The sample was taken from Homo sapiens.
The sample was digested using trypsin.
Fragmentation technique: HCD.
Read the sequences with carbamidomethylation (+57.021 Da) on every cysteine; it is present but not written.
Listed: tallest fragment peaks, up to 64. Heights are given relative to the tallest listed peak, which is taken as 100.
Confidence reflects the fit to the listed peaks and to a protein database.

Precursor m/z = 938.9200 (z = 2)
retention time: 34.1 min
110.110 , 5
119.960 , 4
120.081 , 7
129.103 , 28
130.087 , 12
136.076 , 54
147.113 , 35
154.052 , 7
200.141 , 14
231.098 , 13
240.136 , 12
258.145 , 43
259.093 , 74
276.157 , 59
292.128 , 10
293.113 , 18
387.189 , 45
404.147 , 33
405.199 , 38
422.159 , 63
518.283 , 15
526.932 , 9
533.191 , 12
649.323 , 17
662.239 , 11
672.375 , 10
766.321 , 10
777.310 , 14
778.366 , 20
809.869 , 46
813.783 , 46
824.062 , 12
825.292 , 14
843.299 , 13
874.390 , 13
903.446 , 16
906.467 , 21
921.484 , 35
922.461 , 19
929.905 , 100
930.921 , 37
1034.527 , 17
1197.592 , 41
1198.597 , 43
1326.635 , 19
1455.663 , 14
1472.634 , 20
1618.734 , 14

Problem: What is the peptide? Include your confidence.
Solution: EEYEEYQKQ(+0.98)MIEEK
ID confidence: secure, 99%

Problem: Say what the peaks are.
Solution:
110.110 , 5 [?]
119.960 , 4 [?]
120.081 , 7 [?]
129.103 , 28 [y(1)-H2O]
130.087 , 12 [y(1)-NH3]
136.076 , 54 [Y immonium]
147.113 , 35 [y(1)]
154.052 , 7 [?]
200.141 , 14 [?]
231.098 , 13 [a(2)]
240.136 , 12 [?]
258.145 , 43 [y(2)-H2O]
259.093 , 74 [b(2)]
276.157 , 59 [y(2)]
292.128 , 10 [YQ internal]
293.113 , 18 [EY internal]
387.189 , 45 [y(3)-H2O]
404.147 , 33 [b(3)-H2O]
405.199 , 38 [y(3)]
422.159 , 63 [b(3)]
518.283 , 15 [y(4)]
526.932 , 9 [?]
533.191 , 12 [b(4)-H2O]
649.323 , 17 [y(5)]
662.239 , 11 [b(5)-H2O]
672.375 , 10 [?]
766.321 , 10 [?]
777.310 , 14 [?]
778.366 , 20 [y(6)]
809.869 , 46 [y(12) 2+]
813.783 , 46 [?]
824.062 , 12 [?]
825.292 , 14 [b(6)-H2O]
843.299 , 13 [b(6)]
874.390 , 13 [y(13) 2+]
903.446 , 16 [?]
906.467 , 21 [y(7)]
921.484 , 35 [?]
922.461 , 19 [?]
929.905 , 100 [prec-H2O 2+]
930.921 , 37 [?]
1034.527 , 17 [y(8)]
1197.592 , 41 [y(9)]
1198.597 , 43 [y(9) M+1]
1326.635 , 19 [y(10)]
1455.663 , 14 [y(11)]
1472.634 , 20 [b(11)]
1618.734 , 14 [y(12)]

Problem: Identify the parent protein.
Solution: Complexin-4 (CPLX4, Q7Z7G2), residues 43 to 56.

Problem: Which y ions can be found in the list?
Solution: y1, y2, y3, y4, y5, y6, y7, y8, y9, y10, y11, y12 and y13.

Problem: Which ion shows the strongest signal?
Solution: m/z 929.905 is assigned as prec-H2O 2+, that is, the whole peptide after loss of water.

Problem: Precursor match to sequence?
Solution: Using the theoretical m/z of 938.9115, one obtains an error of +9.1 ppm.